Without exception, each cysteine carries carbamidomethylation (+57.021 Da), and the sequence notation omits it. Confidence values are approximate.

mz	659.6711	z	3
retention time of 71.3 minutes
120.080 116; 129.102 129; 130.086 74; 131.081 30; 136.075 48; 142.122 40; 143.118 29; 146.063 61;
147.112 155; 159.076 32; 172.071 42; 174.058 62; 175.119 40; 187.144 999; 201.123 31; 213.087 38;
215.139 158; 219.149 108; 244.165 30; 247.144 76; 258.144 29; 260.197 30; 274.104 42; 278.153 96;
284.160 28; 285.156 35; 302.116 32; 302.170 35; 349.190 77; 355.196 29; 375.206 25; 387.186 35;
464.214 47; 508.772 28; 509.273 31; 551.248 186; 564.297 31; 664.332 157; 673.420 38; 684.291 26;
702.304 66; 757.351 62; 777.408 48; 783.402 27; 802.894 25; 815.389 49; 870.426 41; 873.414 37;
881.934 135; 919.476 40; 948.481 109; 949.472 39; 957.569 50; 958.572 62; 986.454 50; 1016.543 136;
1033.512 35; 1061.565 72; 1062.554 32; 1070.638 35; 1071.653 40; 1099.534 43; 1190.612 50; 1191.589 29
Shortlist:
* TISANGDKEIGNIISDAMK: very strong
PTMs: none | Chemical formula: C82H141N23O31S | Calculated mass: 1975.9885 Da | Backbone bonds with an ion: 13 of 18 | From protein: 60 kDa heat shock protein, mitochondrial (HSPD1, P10809) | Location: 173-191 | Taxon: Homo sapiens | Neutral mass: 1975.991 Da | Order not fixed by the main ion series: T1-I2, N5-K8, G11-N12
Interpreted peaks:
- 129.102: y(1)-H2O
- 130.086: y(1)-NH3
- 131.081: int. SA-CO
- 147.112: y(1)
- 159.076: int. SA
- 172.071: int. NG
- 187.144: a(2)
- 201.123: int. IS
- 215.139: b(2)
- 258.144: int. KE
- 274.104: int. SDA
- 278.153: y(2)
- 284.160: b(3)-H2O
- 285.156: int. IGN
- 302.170: b(3)
- 349.190: y(3)
- 355.196: b(4)-H2O
- 387.186: int. ISDA
- 464.214: y(4)
- 551.248: y(5)
- 664.332: y(6)
- 777.408: y(7)
- 802.894: y(15)^2
- 873.414: y(17)-NH3^2
- 881.934: y(17)^2
- 948.481: y(9)
- 1061.565: y(10)
- 1190.612: y(11)

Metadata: Taxon: Homo sapiens. Experimental condition: clinical group: histologically normal; time: adult; material: B cells; extract: basic reversed-phase peptide fractionation; method: basic reversed-phase fractionation, LTQ Orbitrap Elite; fraction: 13. Fragmentation type: HCD.